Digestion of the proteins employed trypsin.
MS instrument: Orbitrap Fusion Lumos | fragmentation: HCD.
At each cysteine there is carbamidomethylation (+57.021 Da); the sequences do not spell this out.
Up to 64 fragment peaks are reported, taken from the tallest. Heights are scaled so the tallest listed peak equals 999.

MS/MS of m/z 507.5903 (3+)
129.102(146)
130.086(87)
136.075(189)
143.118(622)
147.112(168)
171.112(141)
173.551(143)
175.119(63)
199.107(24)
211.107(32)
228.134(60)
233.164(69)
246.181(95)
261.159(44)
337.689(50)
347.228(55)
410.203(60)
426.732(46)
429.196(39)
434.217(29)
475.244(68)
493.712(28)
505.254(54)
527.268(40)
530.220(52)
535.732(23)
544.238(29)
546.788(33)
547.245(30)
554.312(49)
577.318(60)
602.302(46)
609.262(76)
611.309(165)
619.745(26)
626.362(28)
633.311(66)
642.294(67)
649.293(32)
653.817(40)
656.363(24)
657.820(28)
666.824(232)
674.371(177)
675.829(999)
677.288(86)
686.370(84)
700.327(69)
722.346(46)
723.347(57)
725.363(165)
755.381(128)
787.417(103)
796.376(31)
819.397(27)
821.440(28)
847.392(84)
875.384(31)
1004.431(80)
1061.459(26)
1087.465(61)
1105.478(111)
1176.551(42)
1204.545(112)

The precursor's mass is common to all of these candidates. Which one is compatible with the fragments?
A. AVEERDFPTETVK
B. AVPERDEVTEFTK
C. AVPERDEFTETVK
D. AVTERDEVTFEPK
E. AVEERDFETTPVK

Option A: AVEERDFPTETVK. A count of matched b and y ions gives 15 for A, 4 for B, 7 for C, 4 for D and 13 for E.

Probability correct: 99%
Identified fragments:
y1	147.112
y2	246.181
y3	347.228
y5	577.318
y6	674.371
y6(2+)	337.689
y7	821.440
y9(2+)	546.788
y10(2+)	611.309
y11(2+)	675.829
y12(2+)	725.363
b2	171.112
b4	429.196
b6	700.327
b7	847.392
y1-18	129.102
y1-17	130.086
y6-18	656.363
y10-18(2+)	602.302
y11-18(2+)	666.824
a2	143.118
a7	819.397
PT internal	199.107
EERD internal	530.220